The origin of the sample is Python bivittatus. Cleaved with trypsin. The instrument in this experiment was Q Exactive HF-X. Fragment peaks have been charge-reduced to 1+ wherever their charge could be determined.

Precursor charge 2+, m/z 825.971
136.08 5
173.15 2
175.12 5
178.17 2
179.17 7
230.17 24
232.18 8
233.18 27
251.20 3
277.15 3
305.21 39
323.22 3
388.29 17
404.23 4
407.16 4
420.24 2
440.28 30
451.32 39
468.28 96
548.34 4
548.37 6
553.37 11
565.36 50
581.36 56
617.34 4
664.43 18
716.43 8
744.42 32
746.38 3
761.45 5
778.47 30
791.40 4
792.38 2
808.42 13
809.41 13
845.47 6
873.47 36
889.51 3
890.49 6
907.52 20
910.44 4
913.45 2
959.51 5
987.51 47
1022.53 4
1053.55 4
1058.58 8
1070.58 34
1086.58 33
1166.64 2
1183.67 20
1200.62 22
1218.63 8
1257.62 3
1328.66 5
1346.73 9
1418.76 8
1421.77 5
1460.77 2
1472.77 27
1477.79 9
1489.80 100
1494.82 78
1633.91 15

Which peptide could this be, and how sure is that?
{"(tmtpro)-YIYENVNK(tmtpro)": 0.99}

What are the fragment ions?
y1 at 451.32; y2 at 565.36; y3 at 664.43; y4 at 778.47; y5 at 907.52; y6 at 1070.58; y7 at 1183.67; b1 at 468.28; b2 at 581.36; b3 at 744.42; b4 at 873.47; b5 at 987.51; b6 at 1086.58; b7 at 1200.62; y2-NH3 at 548.34; y4-NH3 at 761.45; y5-H2O at 889.51; y5-NH3 at 890.49; y6-NH3 at 1053.55; y7-NH3 at 1166.64; a1 at 440.28; a2 at 553.37; a3 at 716.43; a4 at 845.47; a5 at 959.51; a6 at 1058.58; int. IY at 277.15; int. YEN at 407.16; imm(Y) at 136.08; tag ion at 305.21

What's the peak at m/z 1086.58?
Peak m/z 1086.58 -> b6: the first 6 residues (YIYENV), charge 1+.

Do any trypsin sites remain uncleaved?
Zero.